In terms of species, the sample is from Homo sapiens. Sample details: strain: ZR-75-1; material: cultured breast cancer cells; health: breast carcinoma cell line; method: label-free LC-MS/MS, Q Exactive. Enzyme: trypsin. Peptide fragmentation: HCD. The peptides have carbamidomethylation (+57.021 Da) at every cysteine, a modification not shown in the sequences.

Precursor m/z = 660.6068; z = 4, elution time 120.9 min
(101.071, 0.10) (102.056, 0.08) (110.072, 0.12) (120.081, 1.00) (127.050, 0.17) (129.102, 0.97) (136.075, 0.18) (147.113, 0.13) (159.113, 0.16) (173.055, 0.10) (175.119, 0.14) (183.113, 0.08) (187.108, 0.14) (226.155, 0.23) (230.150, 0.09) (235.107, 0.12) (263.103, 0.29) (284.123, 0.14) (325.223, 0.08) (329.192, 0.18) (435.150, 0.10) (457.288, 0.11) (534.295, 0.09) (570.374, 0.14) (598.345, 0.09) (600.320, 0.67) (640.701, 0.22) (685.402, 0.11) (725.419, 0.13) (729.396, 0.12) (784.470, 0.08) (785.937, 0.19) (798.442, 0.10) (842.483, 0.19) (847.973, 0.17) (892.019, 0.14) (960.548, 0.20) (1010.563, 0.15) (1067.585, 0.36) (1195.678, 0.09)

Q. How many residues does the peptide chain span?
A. Number of residues: 25.

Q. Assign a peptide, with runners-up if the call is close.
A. GDFDVSVPKVEGTLKGPEVDLKGPR (firm)

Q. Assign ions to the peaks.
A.
mz,ion
120.08,imm(F)
1067.59,y10+
263.10,internal DF
226.16,internal PK
640.70,y18+++
960.55,y18++
329.19,y3+
847.97,y16++
159.11,internal VS-CO
1010.56,y9+
570.37,y5+
187.11,internal VS
175.12,y1+
284.12,internal GPE
235.11,internal DF-CO
685.40,y6+
457.29,y4+
798.44,y15++
173.06,b2+
435.15,b4+
534.30,y10++
598.35,y11++
1195.68,y11+
102.06,imm(E)
784.47,y7+
325.22,internal VPK

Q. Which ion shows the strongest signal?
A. m/z 120.081, ion imm(F), the immonium ion of phenylalanine.

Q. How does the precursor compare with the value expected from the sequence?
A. The deviation from the calculated m/z of 660.6064 is +0.6 ppm.

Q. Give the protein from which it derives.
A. Neuroblast differentiation-associated protein AHNAK (AHNAK, Q09666), residues 4865 to 4889.